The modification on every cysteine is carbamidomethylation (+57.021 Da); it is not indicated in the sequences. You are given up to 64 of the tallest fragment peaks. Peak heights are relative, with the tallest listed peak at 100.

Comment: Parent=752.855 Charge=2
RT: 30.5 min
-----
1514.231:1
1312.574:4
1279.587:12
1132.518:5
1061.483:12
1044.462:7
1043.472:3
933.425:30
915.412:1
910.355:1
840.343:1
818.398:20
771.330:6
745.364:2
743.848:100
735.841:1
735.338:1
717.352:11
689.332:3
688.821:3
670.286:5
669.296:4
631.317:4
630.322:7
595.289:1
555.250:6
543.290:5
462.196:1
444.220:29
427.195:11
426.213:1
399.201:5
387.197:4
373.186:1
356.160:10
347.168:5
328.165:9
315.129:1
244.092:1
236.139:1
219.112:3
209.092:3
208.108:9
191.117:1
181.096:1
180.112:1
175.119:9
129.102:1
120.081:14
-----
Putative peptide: QPFAQDTSSVGPDR
Estimated confidence: 99%
Competing matches: none
Elemental formula: C63H97N19O24 | Matched intensity: 91% | Backbone bonds with an ion: 12 of 13 | Precursor neutral mass: 1503.695 Da | Order not shown by the fragments: P12-D13
Assigned peaks:
-----
1514.231:1 <n/a>
1312.574:4 <b13-H2O>
1279.587:12 <y12>
1132.518:5 <y11>
1061.483:12 <b10>
1044.462:7 <b10-NH3>
1043.472:3 <b10-H2O>
933.425:30 <y9>
915.412:1 <y9-H2O>
910.355:1 <n/a>
840.343:1 <n/a>
818.398:20 <y8>
771.330:6 <b7-NH3>
745.364:2 <n/a>
743.848:100 <precursor-H2O^2>
735.841:1 <n/a>
735.338:1 <n/a>
717.352:11 <y7>
689.332:3 <n/a>
688.821:3 <y13^2>
670.286:5 <b6-NH3>
669.296:4 <b6-H2O>
631.317:4 <n/a>
630.322:7 <y6>
595.289:1 <n/a>
555.250:6 <b5-NH3>
543.290:5 <y5>
462.196:1 <int FAQD>
444.220:29 <b4>
427.195:11 <b4-NH3>
426.213:1 <b4-H2O>
399.201:5 <n/a>
387.197:4 <y3>
373.186:1 <b3>
356.160:10 <b3-NH3>
347.168:5 <int FAQ>
328.165:9 <n/a>
315.129:1 <int AQD>
244.092:1 <int QD>
236.139:1 <n/a>
219.112:3 <int FA>
209.092:3 <b2-NH3>
208.108:9 <b2-H2O>
191.117:1 <int FA-CO>
181.096:1 <n/a>
180.112:1 <n/a>
175.119:9 <y1>
129.102:1 <n/a>
120.081:14 <immonium F>
-----

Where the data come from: The origin of the sample is Homo sapiens. Fragmentation method: HCD.